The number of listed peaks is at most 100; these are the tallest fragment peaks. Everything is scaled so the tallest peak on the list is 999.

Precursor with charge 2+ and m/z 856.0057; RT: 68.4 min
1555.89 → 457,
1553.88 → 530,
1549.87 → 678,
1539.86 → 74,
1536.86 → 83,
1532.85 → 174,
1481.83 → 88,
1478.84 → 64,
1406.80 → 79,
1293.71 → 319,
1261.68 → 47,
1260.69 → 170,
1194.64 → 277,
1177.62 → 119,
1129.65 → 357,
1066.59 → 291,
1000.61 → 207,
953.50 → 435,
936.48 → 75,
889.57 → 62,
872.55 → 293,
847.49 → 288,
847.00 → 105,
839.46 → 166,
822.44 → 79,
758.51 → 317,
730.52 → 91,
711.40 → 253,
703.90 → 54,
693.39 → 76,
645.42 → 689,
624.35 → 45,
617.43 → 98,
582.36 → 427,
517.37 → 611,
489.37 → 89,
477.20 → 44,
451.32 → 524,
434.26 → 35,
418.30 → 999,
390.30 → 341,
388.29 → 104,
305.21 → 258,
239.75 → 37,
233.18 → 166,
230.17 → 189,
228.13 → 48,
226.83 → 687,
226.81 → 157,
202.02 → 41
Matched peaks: 451.32 (y1); 582.36 (y2); 711.40 (y3); 839.46 (y4); 953.50 (y5); 1066.59 (y6); 1194.64 (y7); 1293.71 (y8); 418.30 (b1); 517.37 (b2); 645.42 (b3); 758.51 (b4); 872.55 (b5); 1000.61 (b6); 1129.65 (b7); 1260.69 (b8); 693.39 (y3-H2O); 822.44 (y4-NH3); 936.48 (y5-NH3); 1177.62 (y7-NH3); 390.30 (a1); 489.37 (a2); 617.43 (a3); 730.52 (a4); 847.00 (p-H2O++); 847.49 (p-NH3++); 228.13 (internal-VQ); 305.21 (tag ion)
Candidates: {"(tmtpro)-LVQLNQEMK(tmtpro)": "99%"}
Mods: a TMTpro tag on the N-terminus and a TMTpro tag on K9; Formula: C63[13C]14H133N15[15N]4O21S; Monoisotopic mass: 1709.9995 Da; Precursor mass error: -1.6 ppm; Precursor neutral mass: 1709.997 Da; Order not fixed by the main ion series: none

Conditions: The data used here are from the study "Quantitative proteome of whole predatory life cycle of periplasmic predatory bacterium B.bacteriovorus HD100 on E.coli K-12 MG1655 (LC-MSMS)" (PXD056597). Species: Bdellovibrio bacteriovorus HD100. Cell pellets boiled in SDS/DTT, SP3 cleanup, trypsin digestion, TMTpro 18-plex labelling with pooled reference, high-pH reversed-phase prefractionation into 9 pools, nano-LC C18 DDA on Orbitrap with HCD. Sample details: strain: HD100 and K-12 MG1655; material: cell pellet; genotype: wild type; medium: Ca/HEPES buffer. Enzyme: trypsin. Instrument used: Orbitrap Fusion Lumos.